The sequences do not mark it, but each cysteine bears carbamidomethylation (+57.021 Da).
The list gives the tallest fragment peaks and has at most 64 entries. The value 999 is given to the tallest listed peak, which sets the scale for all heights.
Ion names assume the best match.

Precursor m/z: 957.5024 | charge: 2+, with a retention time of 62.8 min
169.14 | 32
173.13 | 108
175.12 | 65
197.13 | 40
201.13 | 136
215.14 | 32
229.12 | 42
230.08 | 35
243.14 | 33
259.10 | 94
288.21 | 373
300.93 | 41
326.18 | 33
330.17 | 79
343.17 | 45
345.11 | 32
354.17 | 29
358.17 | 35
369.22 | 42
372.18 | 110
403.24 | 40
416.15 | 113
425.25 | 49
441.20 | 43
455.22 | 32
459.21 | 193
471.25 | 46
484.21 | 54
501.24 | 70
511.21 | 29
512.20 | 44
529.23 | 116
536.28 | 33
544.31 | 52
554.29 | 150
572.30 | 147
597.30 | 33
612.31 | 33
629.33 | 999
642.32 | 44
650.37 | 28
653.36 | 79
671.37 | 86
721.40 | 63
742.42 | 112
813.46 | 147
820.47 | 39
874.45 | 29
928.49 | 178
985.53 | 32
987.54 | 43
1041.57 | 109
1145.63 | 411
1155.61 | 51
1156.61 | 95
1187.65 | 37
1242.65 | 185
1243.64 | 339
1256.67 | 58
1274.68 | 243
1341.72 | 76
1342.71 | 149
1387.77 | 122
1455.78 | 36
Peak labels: a2 173.13 | y1 175.12 | b2 201.13 | EL-CO internal 215.14 | VE internal 229.12 | EL internal 243.14 | EE internal 259.10 | y2 288.21 | b3 330.17 | EEL-H2O internal 354.17 | VEE internal 358.17 | EEL internal 372.18 | y3 403.24 | b4-H2O 441.20 | IPED internal 455.22 | b4 459.21 | VEEL internal 471.25 | a5 544.31 | b5-H2O 554.29 | b5 572.30 | y5-NH3 612.31 | y5 629.33 | b6-H2O 653.36 | b6 671.37 | y6 742.42 | y7 813.46 | y8 928.49 | y9 1041.57 | y10 1156.61 | y11 1243.64 | y12 1342.71 | y13 1455.78
Best candidate: TVEELVSN[+0.9840]LDAIPEDIR - good, 90%; alternatively TVEELVSNLDAIPEDIR picked at isotope +1 - speculative, 5%
PTMs: deamidation on N8
Precursor mass error: +14.3 ppm
Backbone bonds with an ion: 14 of 16
Protein's organism: Carnobacterium divergens
Neutral mass: 1912.990 Da

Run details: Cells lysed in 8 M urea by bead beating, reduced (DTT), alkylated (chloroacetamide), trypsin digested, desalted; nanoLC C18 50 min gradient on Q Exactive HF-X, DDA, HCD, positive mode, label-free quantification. Conditions of this sample: material: bacterial cells; medium: meat simulation medium; time: exponential growth phase. Proteins were subjected to digestion with trypsin. Peptides were fragmented with HCD and the spectra were recorded on Q Exactive HF-X.